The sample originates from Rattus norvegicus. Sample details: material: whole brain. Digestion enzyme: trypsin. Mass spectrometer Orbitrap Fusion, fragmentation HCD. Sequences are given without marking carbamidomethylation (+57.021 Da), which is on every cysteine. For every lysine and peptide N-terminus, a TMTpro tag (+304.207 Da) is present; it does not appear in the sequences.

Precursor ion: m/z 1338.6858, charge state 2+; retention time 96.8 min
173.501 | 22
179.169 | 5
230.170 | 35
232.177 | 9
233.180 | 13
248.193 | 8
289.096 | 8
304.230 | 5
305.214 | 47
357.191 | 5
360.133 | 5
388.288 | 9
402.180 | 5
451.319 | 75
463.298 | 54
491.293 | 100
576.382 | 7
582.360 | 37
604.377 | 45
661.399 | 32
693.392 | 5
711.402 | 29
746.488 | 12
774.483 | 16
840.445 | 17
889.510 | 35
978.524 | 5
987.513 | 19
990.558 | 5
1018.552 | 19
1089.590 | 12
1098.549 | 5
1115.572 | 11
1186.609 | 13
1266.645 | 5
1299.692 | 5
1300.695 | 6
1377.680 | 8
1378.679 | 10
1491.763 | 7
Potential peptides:
1) WLGLDEACQLAQFEEMK (confident, 99%)
Protein's organism: Rattus norvegicus
Peak identities:
- internal CQ, 289.096
- whole tag, 305.214
- internal ACQ, 360.133
- internal CQL, 402.180
- y1, 451.319
- a1, 463.298
- b1, 491.293
- a2, 576.382
- y2, 582.360
- b2, 604.377
- b3, 661.399
- y3-H2O, 693.392
- y3, 711.402
- a4, 746.488
- b4, 774.483
- y4, 840.445
- b5, 889.510
- y5, 987.513
- a6, 990.558
- b6, 1018.552
- b7, 1089.590
- y6-NH3, 1098.549
- y6, 1115.572
- y7, 1186.609
- y8, 1299.692
- y8 isotope, 1300.695
- b9, 1377.680
- b9 isotope, 1378.679